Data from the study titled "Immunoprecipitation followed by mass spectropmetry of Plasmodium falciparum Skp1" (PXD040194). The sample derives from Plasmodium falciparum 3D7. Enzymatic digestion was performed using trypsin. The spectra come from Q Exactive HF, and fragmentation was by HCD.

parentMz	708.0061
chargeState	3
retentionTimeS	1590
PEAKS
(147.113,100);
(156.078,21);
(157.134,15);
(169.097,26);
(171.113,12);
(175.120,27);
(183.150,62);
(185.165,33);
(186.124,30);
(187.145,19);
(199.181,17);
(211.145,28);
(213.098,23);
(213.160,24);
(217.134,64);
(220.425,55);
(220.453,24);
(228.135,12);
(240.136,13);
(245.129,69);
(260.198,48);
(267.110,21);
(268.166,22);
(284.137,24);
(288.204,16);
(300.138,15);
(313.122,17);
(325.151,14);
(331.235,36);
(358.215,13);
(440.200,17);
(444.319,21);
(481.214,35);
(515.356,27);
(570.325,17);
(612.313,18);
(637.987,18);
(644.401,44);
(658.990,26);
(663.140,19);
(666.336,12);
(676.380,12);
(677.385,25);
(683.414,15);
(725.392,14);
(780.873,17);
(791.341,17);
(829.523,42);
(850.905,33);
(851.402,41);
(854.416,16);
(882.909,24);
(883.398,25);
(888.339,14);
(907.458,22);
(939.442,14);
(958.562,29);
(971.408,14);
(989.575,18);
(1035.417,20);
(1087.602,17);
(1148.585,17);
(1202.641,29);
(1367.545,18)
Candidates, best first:
1) FPLGM(ox)NDEDEEGKEALAIK - 99%
Modified residues: oxidation on M5
Formula: C91H144N22O34S
Explained intensity: 47%
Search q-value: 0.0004
Measured neutral mass: 2120.996 Da
Order taken from the database: F1-P2, G4-M5, N6-D7, G12-K13
Ion assignments: 147.113 [y1], 217.134 [a2], 245.129 [b2], 260.198 [y2], 268.166 [int(PLG)], 331.235 [y3], 358.215 [b3], 444.319 [y4], 515.356 [y5], 612.313 [b6-CH4SO], 644.401 [y6], 666.336 [y12++], 780.873 [y14++], 791.341 [b7], 829.523 [y8], 850.905 [y16-CH4SO++], 851.402 [y16-CH4SO++ M+1], 882.909 [y16++], 939.442 [y17++], 958.562 [y9], 971.408 [b9-CH4SO], 1035.417 [b9], 1087.602 [y10], 1202.641 [y11]